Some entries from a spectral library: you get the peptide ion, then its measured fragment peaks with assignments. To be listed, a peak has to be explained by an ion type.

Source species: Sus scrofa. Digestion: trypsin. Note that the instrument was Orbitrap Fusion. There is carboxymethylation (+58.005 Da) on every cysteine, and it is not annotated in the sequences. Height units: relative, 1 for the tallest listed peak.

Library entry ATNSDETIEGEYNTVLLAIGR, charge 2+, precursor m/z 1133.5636
232.14 0.272 [y2]
345.23 0.263 [y3]
416.26 0.369 [y4]
529.35 0.215 [y5]
642.44 0.227 [y6]
701.27 0.239 [b7-H2O]
956.58 0.248 [y9]
1119.64 0.252 [y10]
1305.72 0.925 [y12]
1434.76 1.000 [y13]
1648.89 0.224 [y15]
Probability: 99%

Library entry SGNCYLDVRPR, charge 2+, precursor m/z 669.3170
175.12 0.067 [y1]
259.10 0.070 [b3]
272.17 0.158 [y2]
378.23 0.024 [y6++]
392.12 0.049 [a4]
411.24 0.057 [y3-NH3]
420.12 0.134 [b4]
428.27 0.052 [y3]
439.13 0.022 [int NCY]
459.76 0.045 [y7++]
510.32 0.087 [y4-NH3]
527.34 1.000 [y4]
540.27 0.062 [y8++]
553.19 0.041 [int CYLD]
555.19 0.035 [a5]
566.16 0.055 [b5-NH3]
583.18 0.072 [b5]
597.29 0.065 [y9++]
625.34 0.117 [y5-NH3]
625.80 0.033 [y10++]
642.37 0.107 [y5]
660.31 0.109 [parent-H2O++]
660.81 0.267 [parent-NH3++]
679.24 0.048 [b6-NH3]
696.27 0.040 [b6]
738.43 0.117 [y6-NH3]
755.46 0.074 [y6]
793.28 0.028 [b7-H2O]
794.27 0.073 [b7-NH3]
811.29 0.250 [b7]
901.49 0.080 [y7-NH3]
918.51 0.045 [y7]
1038.47 0.027 [a9]
1062.50 0.044 [y8-NH3]
1066.46 0.107 [b9]
1163.53 0.024 [b10]
Probability: 99%

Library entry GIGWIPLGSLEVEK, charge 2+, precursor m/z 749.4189
143.12 0.032 [a2]
159.09 0.071 [Imm-W]
171.11 0.015 [b2]
216.11 0.037 [int GW-CO]
228.13 0.023 [b3]
244.11 0.106 [int GW]
357.19 0.027 [int IGW]
386.22 0.153 [a4]
414.21 0.194 [b4]
486.27 0.059 [y9++]
499.30 0.127 [a5]
504.27 0.015 [y4]
527.30 0.083 [b5]
542.82 0.018 [y10++]
597.32 0.038 [int PLGSLE]
761.41 0.060 [y7]
874.49 0.022 [y8]
953.53 0.025 [y9-H2O]
971.54 1.000 [y9]
1084.63 0.167 [y10]
1327.72 0.029 [y12]
Probability: 99%

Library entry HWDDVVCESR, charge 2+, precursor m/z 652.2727
159.09 0.062 [Imm-W]
175.12 0.106 [y1]
262.15 0.230 [y2]
296.15 0.368 [a2]
324.15 0.501 [b2]
439.18 0.057 [b3]
552.22 0.101 [y4]
554.21 0.111 [b4]
575.23 0.048 [y9-NH3++]
643.28 0.190 [parent-H2O++]
643.76 0.049 [parent-NH3++]
750.35 0.250 [y6]
752.34 0.048 [b6]
865.38 0.226 [y7]
980.41 1.000 [y8]
1042.39 0.062 [b8]
1166.49 0.711 [y9]
Probability: 99%

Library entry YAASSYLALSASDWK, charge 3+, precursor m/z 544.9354
136.07 0.247 [Imm-Y]
147.11 0.061 [y1]
157.13 0.079 [int LA-CO]
159.09 0.076 [Imm-W]
185.13 0.049 [int LA]
207.11 0.153 [a2]
235.11 0.111 [b2]
333.19 0.354 [y2]
448.22 0.050 [y3]
462.20 0.055 [b5-H2O]
535.25 0.206 [y4]
606.29 0.298 [y5]
615.28 0.047 [a6]
625.26 0.120 [b6-H2O]
643.27 0.160 [b6]
664.33 0.050 [y12++]
693.32 1.000 [y6]
738.34 0.076 [b7-H2O]
756.36 0.123 [b7]
788.39 0.058 [y7-H2O]
806.40 0.439 [y7]
809.38 0.074 [b8-H2O]
827.39 0.099 [b8]
877.44 0.303 [y8]
990.52 0.054 [y9]
Probability: 99%